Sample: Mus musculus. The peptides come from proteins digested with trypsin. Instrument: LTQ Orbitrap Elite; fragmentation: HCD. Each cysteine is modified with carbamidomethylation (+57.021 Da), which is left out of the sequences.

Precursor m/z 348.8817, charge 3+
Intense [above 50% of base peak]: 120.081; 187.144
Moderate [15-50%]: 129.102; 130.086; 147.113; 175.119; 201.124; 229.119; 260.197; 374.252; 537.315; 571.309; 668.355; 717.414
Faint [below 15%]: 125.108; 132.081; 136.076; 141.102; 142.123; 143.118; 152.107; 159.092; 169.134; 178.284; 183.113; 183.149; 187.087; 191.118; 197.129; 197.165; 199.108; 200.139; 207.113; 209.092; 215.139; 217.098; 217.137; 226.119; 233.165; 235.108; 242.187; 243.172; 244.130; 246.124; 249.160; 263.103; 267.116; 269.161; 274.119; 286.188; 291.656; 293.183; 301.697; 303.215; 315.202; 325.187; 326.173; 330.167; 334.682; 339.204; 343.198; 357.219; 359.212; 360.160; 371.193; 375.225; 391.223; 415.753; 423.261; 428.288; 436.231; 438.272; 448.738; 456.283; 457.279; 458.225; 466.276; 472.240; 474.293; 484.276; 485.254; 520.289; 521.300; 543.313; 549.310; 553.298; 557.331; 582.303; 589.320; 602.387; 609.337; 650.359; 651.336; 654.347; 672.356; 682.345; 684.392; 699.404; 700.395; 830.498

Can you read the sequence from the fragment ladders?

Precursor m/z = 348.8817, charge = 3+, neutral mass = 1043.623 Da.

The y series is read from the C-terminus and starts from water plus a proton (19.018):
y1 147.113: +128.095 = K
y2 260.197: +113.084 = L/I
y3 375.225: +115.028 = D
y4 474.293: +99.068 = V
y5 602.387: +128.094 = K
y6 717.414: +115.027 = D
y7 830.498: +113.084 = L/I
Final y -> MH+: 214.13 = a gap that may be L/I + T (this step gives no order)

So far the sequence reads <gap 214.13>LDKVDLK, with masses in place of the unread parts. Leu and Ile weigh the same, so both are written L.

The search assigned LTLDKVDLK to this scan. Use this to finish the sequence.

The gap of 214.13 is LT, calculated 214.132.
The peptide's calculated mass is 1043.623 Da.

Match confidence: very high, 99%
What each peak is:
147.113,y(1) +K
260.197,y(2) +L
375.225,y(3) +D
474.293,y(4) +V
602.387,y(5) +K
301.697,y(5) 2+
717.414,y(6) +D
359.212,y(6) 2+
830.498,y(7) +L
415.753,y(7) 2+
466.276,y(8) 2+ +T
215.139,b(2) +LT
129.102,y(1)-H2O
130.086,y(1)-NH3
242.187,y(2)-H2O
243.172,y(2)-NH3
456.283,y(4)-H2O
293.183,y(5)-NH3 2+
699.404,y(6)-H2O
700.395,y(6)-NH3
197.129,b(2)-H2O
187.144,a(2)
330.167,internal TLD
343.198,internal DKV
458.225,internal DKVD